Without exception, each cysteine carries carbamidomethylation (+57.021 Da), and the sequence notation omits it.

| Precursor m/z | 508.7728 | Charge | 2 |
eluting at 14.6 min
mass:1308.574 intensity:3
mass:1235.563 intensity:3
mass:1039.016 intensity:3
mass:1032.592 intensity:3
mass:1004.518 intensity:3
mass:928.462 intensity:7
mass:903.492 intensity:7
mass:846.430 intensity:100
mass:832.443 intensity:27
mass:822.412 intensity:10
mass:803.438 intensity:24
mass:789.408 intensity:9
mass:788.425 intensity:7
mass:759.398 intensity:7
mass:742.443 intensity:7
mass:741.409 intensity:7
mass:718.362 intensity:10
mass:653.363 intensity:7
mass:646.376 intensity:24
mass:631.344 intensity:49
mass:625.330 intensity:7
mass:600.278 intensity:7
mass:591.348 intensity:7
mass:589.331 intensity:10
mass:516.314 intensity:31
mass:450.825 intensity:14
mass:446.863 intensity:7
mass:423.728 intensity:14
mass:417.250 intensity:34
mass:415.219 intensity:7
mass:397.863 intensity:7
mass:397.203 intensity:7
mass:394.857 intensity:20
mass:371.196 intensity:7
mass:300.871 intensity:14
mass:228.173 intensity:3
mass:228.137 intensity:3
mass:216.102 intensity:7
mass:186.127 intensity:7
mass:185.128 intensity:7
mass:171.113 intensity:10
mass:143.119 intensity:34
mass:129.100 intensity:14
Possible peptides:
- GISQDVLER: confident
Molecular formula: C42H73N13O16 | Monoisotopic mass: 1015.5298 Da | Matched intensity: 46%
Peaks accounted for: {"846.430": "y7", "631.344": "y5", "417.250": "y3", "143.119": "a2", "516.314": "y4", "171.113": "b2", "371.196": "y6-H2O^2+", "759.398": "y6"}

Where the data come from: Sample details: organism: Schwanniomyces etchellsii; strain: CECT 11406; material: yeast cells. enzyme=trypsin. Mass spectrometer: TripleTOF 6600+.